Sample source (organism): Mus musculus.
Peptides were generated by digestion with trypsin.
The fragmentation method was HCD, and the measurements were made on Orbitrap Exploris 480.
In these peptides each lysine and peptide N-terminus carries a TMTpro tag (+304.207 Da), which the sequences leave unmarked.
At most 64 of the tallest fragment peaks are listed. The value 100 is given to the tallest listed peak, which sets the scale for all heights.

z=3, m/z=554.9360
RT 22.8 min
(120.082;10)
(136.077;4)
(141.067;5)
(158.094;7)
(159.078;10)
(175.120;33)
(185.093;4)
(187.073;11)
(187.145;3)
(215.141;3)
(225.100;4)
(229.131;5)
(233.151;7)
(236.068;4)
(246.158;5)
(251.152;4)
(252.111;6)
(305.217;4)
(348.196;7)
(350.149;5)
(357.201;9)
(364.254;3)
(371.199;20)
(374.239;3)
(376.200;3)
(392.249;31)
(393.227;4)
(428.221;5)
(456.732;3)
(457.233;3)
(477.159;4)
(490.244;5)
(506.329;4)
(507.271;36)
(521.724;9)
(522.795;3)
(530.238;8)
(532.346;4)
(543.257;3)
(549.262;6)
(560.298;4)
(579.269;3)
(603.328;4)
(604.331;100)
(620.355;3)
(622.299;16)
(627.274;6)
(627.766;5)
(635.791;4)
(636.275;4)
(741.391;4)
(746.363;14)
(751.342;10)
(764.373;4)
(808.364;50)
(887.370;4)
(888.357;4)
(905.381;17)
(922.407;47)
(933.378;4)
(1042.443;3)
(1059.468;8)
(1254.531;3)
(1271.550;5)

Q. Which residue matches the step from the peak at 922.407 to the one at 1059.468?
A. The gap comes to 137.061. The residue that fits is histidine (H), residue mass 137.059.

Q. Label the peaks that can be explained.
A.
175.12 y1 +R
246.16 y2 +A
393.23 y3 +F
507.27 y4 +N
622.30 y5 +D
751.34 y6 +E
808.36 y7 +G
922.41 y8 +N
1059.47 y9 +H
530.24 y9^2+
1271.55 y11 +PD
636.28 y11^2+
392.25 b1 +S
604.33 b3 +PD
741.39 b4 +H
371.20 b4^2+
428.22 b5^2+ +N
456.73 b6^2+ +G
635.79 b9^2+ +EDN
158.09 y1-NH3
229.13 y2-NH3
376.20 y3-NH3
490.24 y4-NH3
905.38 y8-NH3
1042.44 y9-NH3
521.72 y9-NH3^2+
1254.53 y11-NH3
627.77 y11-NH3^2+
627.27 b9-NH3^2+
364.25 a1
549.26 precursor-NH3^3+
159.08 GE-CO internal
187.07 GE internal
252.11 HN internal
350.15 PDH internal
120.08 Imm-F
305.22 intact tag
457.23 b6^2+ 13C

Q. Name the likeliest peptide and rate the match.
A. SPDHNGEDNFAR, almost certain, 99%

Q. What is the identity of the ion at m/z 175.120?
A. For m/z 175.120, the assignment is y1: the last residue (R), charge 1+.